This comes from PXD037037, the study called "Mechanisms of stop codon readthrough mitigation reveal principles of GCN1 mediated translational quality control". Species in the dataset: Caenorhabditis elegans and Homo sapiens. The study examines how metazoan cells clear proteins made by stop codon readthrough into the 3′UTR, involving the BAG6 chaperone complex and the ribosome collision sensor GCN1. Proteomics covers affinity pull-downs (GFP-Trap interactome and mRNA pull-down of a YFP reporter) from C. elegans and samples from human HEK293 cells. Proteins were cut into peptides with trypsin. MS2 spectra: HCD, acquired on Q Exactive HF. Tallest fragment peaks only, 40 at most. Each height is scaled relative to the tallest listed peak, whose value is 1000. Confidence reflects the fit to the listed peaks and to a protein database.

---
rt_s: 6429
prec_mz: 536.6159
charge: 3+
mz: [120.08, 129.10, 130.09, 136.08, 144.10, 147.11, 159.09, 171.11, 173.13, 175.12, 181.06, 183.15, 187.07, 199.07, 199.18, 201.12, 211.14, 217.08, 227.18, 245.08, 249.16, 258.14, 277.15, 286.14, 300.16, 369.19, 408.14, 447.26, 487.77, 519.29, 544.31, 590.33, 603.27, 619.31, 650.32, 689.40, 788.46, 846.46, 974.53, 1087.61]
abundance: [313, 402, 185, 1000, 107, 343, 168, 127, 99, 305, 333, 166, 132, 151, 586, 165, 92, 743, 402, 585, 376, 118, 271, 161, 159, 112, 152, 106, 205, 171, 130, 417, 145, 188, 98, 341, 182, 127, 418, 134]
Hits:
- DEYLIGEVVASERK | 0.99
PTMs: none
Formula: C70H114N18O25
Matched intensity: 74%
From protein: Cytochrome b5 (cytb-5.1, Q93315)
Location: 72-85
Observed mass: 1606.826 Da
Stretches of unproven order: D1-E2, G6-E7, S11-R13
Explained peaks: 147.11 y1+, 519.29 y4+, 590.33 y5+, 689.40 y6+, 788.46 y7+, 974.53 y9+, 487.77 y9++, 1087.61 y10+, 544.31 y10++, 245.08 b2+, 408.14 b3+, 129.10 y1-H2O+, 130.09 y1-NH3+, 217.08 a2+, 171.11 int(IG), 187.07 int(GE), 199.18 int(LI-CO), 227.18 int(LI), 249.16 int(YL-CO), 258.14 int(VAS), 277.15 int(YL), 286.14 int(GEV), 300.16 int(IGE), 136.08 Y immonium